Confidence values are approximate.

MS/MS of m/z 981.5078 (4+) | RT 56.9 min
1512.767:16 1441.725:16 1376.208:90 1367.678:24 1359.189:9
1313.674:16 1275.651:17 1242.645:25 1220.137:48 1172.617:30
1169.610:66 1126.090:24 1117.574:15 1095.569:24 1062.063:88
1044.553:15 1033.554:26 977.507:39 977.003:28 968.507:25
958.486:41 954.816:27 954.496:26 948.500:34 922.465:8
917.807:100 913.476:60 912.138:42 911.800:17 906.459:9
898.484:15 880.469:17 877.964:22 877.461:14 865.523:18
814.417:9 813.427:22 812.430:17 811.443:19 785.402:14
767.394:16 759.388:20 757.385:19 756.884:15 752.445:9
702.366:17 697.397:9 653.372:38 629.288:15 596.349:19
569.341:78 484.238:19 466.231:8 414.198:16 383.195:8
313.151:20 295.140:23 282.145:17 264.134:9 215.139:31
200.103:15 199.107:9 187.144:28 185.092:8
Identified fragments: {"569.341": "y5", "697.397": "y6", "811.443": "y7", "948.500": "y8", "1095.569": "y9", "1242.645": "y10", "1313.674": "y11", "1441.725": "y12", "1512.767": "y13", "756.884": "y13++", "813.427": "y14++", "877.461": "y15++", "977.003": "y17++", "1033.554": "y18++", "1062.063": "y19++", "1126.090": "y20++", "1169.610": "y21++", "1220.137": "y22++", "1376.208": "y25++", "917.807": "y25+++", "215.139": "b2", "1044.553": "b11", "1172.617": "b12", "968.507": "y17-NH3++", "1117.574": "y20-NH3++", "1275.651": "y23-NH3++", "1367.678": "y25-NH3++", "785.402": "b8-H2O", "898.484": "b9-H2O", "187.144": "a2", "185.092": "int PS", "199.107": "int TP", "200.103": "int AQ", "264.134": "int PPS-H2O", "282.145": "int PPS", "295.140": "int QPS-H2O", "313.151": "int QPS", "414.198": "int PSQT", "629.288": "int PSQTSQ", "757.385": "y13++ iso1", "877.964": "y15++ iso1", "977.507": "y17++ iso1"}
Proposed peptides:
1. ITPTTTTSLGAQPSQTSQGLQAQLAQAFFHNQPPSLR (prob. 0.99)
Mods: none
Calculated monoisotopic mass: 3921.9973 Da
Mass error: +1.2 ppm
Protein: Codanin-1 (CDAN1, Q8IWY9)
Location: 827-863

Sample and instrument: The sample material stems from Homo sapiens. Proteins were digested with trypsin. Which fragmentation method? HCD.